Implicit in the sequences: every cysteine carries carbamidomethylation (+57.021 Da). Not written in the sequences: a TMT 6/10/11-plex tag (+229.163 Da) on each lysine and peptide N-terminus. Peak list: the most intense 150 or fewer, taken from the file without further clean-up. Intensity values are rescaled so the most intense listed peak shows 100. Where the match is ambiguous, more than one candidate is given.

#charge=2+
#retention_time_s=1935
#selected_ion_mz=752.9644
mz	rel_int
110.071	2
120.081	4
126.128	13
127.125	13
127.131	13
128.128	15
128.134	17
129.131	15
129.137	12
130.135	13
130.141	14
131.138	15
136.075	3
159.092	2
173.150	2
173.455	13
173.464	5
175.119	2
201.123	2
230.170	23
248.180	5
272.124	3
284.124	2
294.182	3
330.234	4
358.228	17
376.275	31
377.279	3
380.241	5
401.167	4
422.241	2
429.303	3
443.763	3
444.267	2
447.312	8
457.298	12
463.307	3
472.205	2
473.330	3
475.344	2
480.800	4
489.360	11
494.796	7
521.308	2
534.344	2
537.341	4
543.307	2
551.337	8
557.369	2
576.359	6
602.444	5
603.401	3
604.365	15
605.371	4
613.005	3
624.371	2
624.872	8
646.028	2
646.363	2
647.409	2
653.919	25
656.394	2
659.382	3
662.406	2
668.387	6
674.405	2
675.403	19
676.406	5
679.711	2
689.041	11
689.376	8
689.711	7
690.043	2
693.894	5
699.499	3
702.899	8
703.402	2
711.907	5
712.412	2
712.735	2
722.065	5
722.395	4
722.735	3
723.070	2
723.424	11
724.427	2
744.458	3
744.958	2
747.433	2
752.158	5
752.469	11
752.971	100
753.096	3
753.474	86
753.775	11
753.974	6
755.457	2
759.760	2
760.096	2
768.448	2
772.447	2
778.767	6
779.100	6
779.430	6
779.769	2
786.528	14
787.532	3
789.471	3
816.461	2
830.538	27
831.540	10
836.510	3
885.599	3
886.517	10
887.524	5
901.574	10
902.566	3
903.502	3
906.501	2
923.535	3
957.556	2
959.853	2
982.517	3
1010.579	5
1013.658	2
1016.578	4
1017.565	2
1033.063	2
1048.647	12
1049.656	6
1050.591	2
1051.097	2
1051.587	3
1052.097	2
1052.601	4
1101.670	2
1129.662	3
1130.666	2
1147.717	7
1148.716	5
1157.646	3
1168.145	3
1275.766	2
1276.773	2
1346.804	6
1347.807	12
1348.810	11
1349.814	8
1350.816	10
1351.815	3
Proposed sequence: QVFAPMLLK
Probability: 0.90
PTMs: only the fixed ones
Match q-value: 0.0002
Species: Homo sapiens
Precursor neutral mass: 1503.914 Da
Stretches of unproven order: P5-M6
Marked peaks: 752.971 p^2, 753.474 p^2 iso1, 376.275 y1, 830.538 y5, 230.170 tag ion, 675.403 b4, 358.228 b1, 128.134 tag reporter, 129.131 tag reporter, 128.128 tag reporter, 604.365 b3, 131.138 tag reporter, 130.141 tag reporter, 126.128 tag reporter, 127.131 tag reporter, 130.135 tag reporter, 127.125 tag reporter, 1048.647 y7, 129.137 tag reporter, 457.298 b2, 489.360 y2, 901.574 y6, 831.540 y5 iso1, 1147.717 y8, 753.974 p^2 iso2, 1049.656 y7 iso1, 676.406 b4 iso1, 602.444 y3, 1148.716 y8 iso1, 120.081 immonium F, 330.234 a1, 605.371 b3 iso1, 1016.578 b7, 377.279 y1 iso1, 1129.662 b8, 744.458 p-NH3^2, 429.303 a2, 903.502 b6, 744.958 p-NH3^2 iso1, 1130.666 b8 iso1, 1101.670 a8, 647.409 a4

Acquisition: Organism(s): Homo sapiens. Conditions of this sample: material: sperm from semen; clinical group: normal. Proteins were subjected to digestion with trypsin. Peptides were fragmented with HCD and the spectra were recorded on Orbitrap Fusion.